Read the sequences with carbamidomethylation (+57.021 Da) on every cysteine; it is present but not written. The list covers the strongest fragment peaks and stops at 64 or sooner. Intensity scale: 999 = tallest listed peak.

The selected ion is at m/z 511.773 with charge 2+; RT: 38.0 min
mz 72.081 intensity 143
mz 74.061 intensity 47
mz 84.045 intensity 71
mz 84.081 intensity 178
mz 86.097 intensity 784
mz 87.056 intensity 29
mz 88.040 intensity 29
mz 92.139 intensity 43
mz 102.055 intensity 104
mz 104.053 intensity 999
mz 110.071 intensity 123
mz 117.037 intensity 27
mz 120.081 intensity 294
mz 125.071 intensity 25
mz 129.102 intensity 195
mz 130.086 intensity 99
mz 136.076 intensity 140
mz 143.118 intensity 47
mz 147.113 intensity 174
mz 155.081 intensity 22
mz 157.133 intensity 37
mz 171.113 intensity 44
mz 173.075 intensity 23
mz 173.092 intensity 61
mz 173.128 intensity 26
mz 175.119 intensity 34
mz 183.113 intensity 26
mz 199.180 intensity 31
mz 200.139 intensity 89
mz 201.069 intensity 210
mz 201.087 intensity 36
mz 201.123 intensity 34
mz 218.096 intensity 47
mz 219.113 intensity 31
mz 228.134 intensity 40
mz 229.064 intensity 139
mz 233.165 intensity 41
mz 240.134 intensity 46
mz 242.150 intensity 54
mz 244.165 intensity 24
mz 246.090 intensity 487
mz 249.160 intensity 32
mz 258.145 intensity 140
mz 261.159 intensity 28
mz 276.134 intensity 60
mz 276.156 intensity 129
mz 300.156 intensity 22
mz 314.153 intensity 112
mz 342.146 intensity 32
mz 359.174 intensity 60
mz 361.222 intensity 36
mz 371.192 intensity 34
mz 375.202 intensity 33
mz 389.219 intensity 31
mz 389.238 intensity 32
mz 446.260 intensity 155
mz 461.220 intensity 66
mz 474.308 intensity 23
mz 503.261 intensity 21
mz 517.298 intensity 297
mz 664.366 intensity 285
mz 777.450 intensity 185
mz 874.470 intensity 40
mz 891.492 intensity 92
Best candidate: MNLFAGLEK
How sure: 99%
Alternative assignments: none
Modified residues: none | Intensity explained: 79% | Source protein: DUF2225 domain-containing protein (RIL182_02824, C7GGI5) | Residues: 1-9 | Organism: Roseburia intestinalis | Measured neutral mass: 1021.531 Da
Annotation: 104.053: immonium M | 86.097: immonium L/I | 246.090: b(2) | 517.298: y(5) | 120.081: immonium F | 664.366: y(6) | 129.102: y(1)-18 | 777.450: y(7) | 84.081: immonium K-17 | 147.113: y(1) | 446.260: y(4) | 258.145: y(2)-18 | 229.064: b(2)-17 | 276.156: y(2) | 102.055: immonium E | 130.086: y(1)-17 | 891.492: y(8) | 200.139: NL-28 internal | 84.045: immonium E-18 | 359.174: b(3) | 276.134: FAG internal | 242.150: AGL internal | 218.096: a(2) | 143.118: GL-28 internal | 171.113: GL internal | 233.165: LF-28 internal | 874.470: y(8)-17 | 228.134: NL internal | 371.192: AGLE internal | 375.202: NLF internal | 389.238: y(3) | 342.146: b(3)-17 | 219.113: FA internal | 389.219: LFAG internal | 87.056: immonium N | 261.159: LF internal | 300.156: GLE internal | 503.261: parent-17^2+

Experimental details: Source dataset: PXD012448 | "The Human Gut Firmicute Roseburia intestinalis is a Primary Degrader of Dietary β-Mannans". This one is from Roseburia intestinalis L1-82. Protease for the digest: trypsin. Tandem mass spectra were obtained on Q Exactive by means of HCD fragmentation.